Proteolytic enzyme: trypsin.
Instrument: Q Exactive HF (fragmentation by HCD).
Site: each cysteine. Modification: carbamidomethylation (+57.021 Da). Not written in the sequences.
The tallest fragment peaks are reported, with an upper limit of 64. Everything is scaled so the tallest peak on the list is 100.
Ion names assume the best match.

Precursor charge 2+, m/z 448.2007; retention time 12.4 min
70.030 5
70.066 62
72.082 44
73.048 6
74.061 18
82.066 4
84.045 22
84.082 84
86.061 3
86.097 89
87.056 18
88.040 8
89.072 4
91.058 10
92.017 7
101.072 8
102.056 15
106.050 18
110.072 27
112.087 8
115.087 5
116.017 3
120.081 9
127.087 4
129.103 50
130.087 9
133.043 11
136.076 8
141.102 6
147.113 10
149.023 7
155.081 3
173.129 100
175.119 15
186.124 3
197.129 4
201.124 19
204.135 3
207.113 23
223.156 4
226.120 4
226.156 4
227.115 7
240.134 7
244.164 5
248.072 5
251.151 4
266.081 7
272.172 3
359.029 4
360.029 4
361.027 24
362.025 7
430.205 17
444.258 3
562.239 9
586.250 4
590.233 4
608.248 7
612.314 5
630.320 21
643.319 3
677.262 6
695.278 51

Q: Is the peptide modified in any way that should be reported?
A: No reportable modification.

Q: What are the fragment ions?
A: 106.050 [y1 +S] | 266.081 [y2 +C] | 608.248 [y5 +RAD] | 695.278 [y6 +S] | 201.124 [b2 +SL] | 444.258 [b4 +SR] | 630.320 [b6 +AD] | 88.040 [y1-H2O] | 248.072 [y2-H2O] | 590.233 [y5-H2O] | 677.262 [y6-H2O] | 612.314 [b6-H2O] | 173.129 [a2] | 430.205 [int. SRAD] | 86.097 [immonium L/I] | 112.087 [immonium R-NH3] | 133.043 [immonium C(cam)]

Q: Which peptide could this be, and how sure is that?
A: {"SLSRADCS": "near certain"}

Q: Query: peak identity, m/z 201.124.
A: m/z: 201.124 | Ion: b2 | Description: the first 2 residues (SL), charge 1+

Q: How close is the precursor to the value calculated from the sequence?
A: The calculated value is m/z 448.2005, and the resulting error is +0.4 ppm.